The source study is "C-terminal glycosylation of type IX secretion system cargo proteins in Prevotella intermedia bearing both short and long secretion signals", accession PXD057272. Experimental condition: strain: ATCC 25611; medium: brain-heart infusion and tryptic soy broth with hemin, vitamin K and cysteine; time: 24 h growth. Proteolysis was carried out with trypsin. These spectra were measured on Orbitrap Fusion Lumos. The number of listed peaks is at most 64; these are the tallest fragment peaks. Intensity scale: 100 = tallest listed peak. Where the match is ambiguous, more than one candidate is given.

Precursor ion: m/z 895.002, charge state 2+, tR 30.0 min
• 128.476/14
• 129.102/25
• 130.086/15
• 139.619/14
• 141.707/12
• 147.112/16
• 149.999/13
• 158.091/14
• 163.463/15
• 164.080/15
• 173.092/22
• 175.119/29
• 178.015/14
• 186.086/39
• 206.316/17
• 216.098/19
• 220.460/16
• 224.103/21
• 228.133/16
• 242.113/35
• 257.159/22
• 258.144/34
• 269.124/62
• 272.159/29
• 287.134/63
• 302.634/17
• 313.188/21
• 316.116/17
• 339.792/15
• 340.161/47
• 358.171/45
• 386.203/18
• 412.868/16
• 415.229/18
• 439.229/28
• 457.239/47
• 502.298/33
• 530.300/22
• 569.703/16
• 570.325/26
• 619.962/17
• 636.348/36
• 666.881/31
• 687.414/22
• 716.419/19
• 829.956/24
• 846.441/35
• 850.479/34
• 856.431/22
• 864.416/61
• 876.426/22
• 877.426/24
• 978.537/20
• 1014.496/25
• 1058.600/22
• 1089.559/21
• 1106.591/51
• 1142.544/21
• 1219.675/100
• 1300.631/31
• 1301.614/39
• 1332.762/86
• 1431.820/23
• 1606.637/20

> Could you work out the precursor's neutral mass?
That works out to 1787.989 Da: (m/z − 1.00728) × 2.

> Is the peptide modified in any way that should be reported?
Yes. Modification(s): carbamidomethylation on K11.

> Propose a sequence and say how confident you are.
{"ANTAVILQQYK(cam)QVQK": "90%"}

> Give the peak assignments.
1219.675 [y9], 1332.762 [y10], 287.134 [b3], 269.124 [b3-H2O], 1106.591 [y8], 340.161 [b4-H2O], 457.239 [b5], 358.171 [b4], 186.086 [b2], 850.479 [y6], 258.144 [y2-NH3], 502.298 [y4], 666.881 [y10++], 272.159 [int(TAV)], 439.229 [b5-H2O], 570.325 [b6], 129.102 [y1-H2O], 1431.820 [y11], 687.414 [y5], 257.159 [y2-H2O], 173.092 [int(TA)], 1089.559 [y8-NH3], 978.537 [y7], 216.098 [int(NT)], 716.419 [y11++], 386.203 [int(NTAV)], 147.112 [y1], 228.133 [int(QV)], 130.086 [y1-NH3], 158.091 [a2]

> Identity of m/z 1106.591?
That peak, m/z 1106.591, is y8: the last 8 residues (QQYKQVQK), charge 1+.

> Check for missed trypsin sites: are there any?
Zero missed sites.

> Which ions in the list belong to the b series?
b2, b3, b4, b5 and b6.